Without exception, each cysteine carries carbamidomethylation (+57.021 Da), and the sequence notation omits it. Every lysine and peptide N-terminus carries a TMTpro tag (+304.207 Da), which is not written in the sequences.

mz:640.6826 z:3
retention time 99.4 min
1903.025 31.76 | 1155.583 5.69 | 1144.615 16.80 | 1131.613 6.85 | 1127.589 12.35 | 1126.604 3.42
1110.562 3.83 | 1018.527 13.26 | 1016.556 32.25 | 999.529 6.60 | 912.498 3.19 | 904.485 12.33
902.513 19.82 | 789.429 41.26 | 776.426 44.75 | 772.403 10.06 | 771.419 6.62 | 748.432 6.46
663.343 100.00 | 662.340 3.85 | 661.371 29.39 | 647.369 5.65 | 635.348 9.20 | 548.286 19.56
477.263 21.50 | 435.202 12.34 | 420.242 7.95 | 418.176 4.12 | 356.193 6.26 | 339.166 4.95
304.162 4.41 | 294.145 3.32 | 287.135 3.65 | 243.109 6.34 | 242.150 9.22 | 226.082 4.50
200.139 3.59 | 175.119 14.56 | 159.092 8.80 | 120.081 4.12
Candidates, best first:
- DGWIQNLQLLMER (prob. 99%)
Mods: only the fixed ones | Chemical formula: C79[13C]7H139N21[15N]2O24S | Precursor mass error: +0.0 ppm | Share of listed intensity explained: 87% | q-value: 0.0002 | Neutral mass: 1919.026 Da
Ions assigned: 159.09 is immonium W | 175.12 is y1 | 242.15 is internal IQ | 243.11 is internal QN | 287.14 is y2-NH3 | 304.16 is y2 | 356.19 is internal IQN | 418.18 is y3-NH3 | 420.24 is b1 | 435.20 is y3 | 477.26 is b2 | 548.29 is y4 | 635.35 is a3 | 661.37 is y5 | 663.34 is b3 | 748.43 is a4 | 771.42 is y6-H2O | 772.40 is y6-NH3 | 776.43 is b4 | 789.43 is y6 | 902.51 is y7 | 904.49 is b5 | 999.53 is y8-NH3 | 1016.56 is y8 | 1018.53 is b6 | 1126.60 is y9-H2O | 1127.59 is y9-NH3 | 1131.61 is b7 | 1144.62 is y9

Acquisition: Source species: Rattus norvegicus. Peptides were generated by digestion with trypsin. Which instrument? Q Exactive HF.